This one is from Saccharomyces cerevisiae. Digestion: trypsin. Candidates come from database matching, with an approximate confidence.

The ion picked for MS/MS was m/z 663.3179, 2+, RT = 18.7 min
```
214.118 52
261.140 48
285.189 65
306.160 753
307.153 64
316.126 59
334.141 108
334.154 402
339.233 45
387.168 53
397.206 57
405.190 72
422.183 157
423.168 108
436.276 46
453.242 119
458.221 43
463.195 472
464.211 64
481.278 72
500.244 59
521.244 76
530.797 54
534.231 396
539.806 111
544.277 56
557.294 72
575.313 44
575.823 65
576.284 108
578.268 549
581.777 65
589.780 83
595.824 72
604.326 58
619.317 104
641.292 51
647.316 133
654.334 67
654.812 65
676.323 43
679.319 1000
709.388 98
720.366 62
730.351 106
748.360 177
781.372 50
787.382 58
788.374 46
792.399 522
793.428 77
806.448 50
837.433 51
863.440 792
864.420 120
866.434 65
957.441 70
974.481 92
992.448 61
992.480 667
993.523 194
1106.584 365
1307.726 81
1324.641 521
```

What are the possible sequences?
FWEALTGVC[+57.0215]SR
Estimated probability: 0.99

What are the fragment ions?
306.160	a2
316.126	int WE
334.154	b2
422.183	y3
463.195	b3
500.244	int WEAL
521.244	y4
534.231	b4
578.268	y5
589.780	y10(2+)
619.317	a5
647.316	b5
654.812	p-NH3(2+)
679.319	y6
720.366	a6
730.351	b6-H2O
748.360	b6
787.382	b7-H2O
792.399	y7
863.440	y8
974.481	y9-H2O
992.480	y9

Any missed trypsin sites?
No, none.

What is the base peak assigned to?
The peak at m/z 679.319 belongs to y6, i.e. the last 6 residues (TGVCSR), charge 1+.